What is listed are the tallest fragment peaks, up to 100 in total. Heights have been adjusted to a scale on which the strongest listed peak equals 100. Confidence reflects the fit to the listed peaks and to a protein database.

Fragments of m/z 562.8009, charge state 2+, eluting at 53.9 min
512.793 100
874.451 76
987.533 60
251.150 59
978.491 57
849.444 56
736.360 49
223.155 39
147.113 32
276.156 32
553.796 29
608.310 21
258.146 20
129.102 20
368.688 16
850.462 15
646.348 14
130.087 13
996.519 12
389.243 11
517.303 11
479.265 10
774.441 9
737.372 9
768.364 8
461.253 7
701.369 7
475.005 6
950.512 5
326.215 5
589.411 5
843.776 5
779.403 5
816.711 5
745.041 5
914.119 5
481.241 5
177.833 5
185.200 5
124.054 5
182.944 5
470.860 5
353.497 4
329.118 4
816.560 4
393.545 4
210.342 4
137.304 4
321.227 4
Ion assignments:
- 147.113: y1 +K
- 276.156: y2 +E
- 389.243: y3 +L
- 517.303: y4 +Q
- 646.348: y5 +E
- 874.451: y6 +K[Succinyl]
- 987.533: y7 +L
- 251.150: b2 +HL
- 479.265: b3 +K[Succinyl]
- 608.310: b4 +E
- 736.360: b5 +Q
- 368.688: b5 2+
- 849.444: b6 +L
- 978.491: b7 +E
- 129.102: y1-H2O
- 130.087: y1-NH3
- 258.146: y2-H2O
- 461.253: b3-H2O
- 481.241: b7-NH3 2+
- 223.155: a2
- 553.796: precursor-H2O 2+
Possible identities:
- HLK[Succinyl]EQLEK (almost certain)
Modifications: succinylation on K3
Elemental formula: C49H81N13O17
Monoisotopic mass: 1123.5873 Da
Precursor mass error: -0.1 ppm
Share of listed intensity explained: 71%
From protein: F(1)-ATPase inhibitor IF(1), mitochondrial (INH1, P01097)
Location: 61-68

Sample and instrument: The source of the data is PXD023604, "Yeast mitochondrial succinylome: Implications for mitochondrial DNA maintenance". This sample is of Saccharomyces cerevisiae origin. Recorded for this sample: material: mitochondria (mitoplasts); genotype: wild type; extract: anti-succinyllysine enrichment. Digestion protease: trypsin. Fragment spectra were generated by HCD and measured on LTQ Orbitrap Elite.